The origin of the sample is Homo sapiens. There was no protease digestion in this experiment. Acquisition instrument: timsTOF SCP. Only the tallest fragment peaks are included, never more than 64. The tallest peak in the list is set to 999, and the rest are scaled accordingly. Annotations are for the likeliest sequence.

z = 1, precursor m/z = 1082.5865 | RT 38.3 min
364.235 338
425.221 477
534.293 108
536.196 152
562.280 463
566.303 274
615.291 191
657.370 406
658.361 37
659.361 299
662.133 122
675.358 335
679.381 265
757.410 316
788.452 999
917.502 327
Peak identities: 364.235: internal HLI, 425.221: b_4, 534.293: a_5, 562.280: b_5, 657.370: b_6-H2O, 658.361: y_5, 675.358: b_6, 788.452: b_7, 917.502: b_8
Likeliest peptide: HSTVHLIEF (0.90)
Elemental formula: C50H75N13O14; Calculated mass: 1081.5556 Da; Precursor error: +21.8 ppm; Intensity explained: 68%; Bonds covered: 5 of 8; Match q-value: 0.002; Protein: Perilipin-2 (PLIN2, Q99541); Position in protein: 254-262; Measured neutral mass: 1081.579 Da; Residues the ladder does not order: H1-V4